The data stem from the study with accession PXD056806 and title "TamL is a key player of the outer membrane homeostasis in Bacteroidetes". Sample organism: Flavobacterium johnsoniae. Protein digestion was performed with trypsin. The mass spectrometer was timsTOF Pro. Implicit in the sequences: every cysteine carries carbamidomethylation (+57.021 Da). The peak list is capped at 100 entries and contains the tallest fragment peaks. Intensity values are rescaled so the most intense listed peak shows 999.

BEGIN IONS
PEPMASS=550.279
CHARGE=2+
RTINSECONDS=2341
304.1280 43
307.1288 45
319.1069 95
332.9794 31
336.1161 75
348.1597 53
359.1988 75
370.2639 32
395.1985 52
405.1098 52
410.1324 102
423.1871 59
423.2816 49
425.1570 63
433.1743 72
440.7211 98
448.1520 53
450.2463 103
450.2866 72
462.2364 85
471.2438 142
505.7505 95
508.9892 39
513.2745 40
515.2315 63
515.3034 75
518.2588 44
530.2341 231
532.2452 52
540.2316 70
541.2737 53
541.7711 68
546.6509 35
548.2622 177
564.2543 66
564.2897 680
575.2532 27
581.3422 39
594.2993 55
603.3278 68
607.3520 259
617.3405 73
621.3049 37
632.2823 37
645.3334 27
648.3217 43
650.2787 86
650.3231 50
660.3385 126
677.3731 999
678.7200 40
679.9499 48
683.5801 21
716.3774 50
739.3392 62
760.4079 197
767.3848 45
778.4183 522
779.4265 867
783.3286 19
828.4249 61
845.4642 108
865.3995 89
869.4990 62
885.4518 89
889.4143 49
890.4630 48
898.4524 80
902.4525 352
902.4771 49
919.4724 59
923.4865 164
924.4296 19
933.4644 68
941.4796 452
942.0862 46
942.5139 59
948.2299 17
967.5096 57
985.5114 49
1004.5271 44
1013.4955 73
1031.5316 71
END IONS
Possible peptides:
- ASYTINQFR | high, 99%
Theoretical neutral mass: 1098.5458 Da
Matched intensity: 42%
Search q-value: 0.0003
Neutral mass: 1098.543 Da
Order not fixed by the main ion series: A1-S2, Q7-R9
Ion assignments:
ion	m/z
y(5)	677.3731
y(4)	564.2897
y(6)	778.4183
y(7)	941.4796
y(6)-H2O	760.4079
y(7)-H2O	923.4865
y(7)++	471.2438
y(5)-NH3	660.3385
y(3)	450.2463
y(8)-H2O++	505.7505
y(7)-H2O++	462.2364
precursor-NH3++	541.7711
b(4)	423.1871
precursor-H2O++	541.2737
b(6)	650.3231
b(5)-H2O	518.2588
b(3)-H2O	304.1280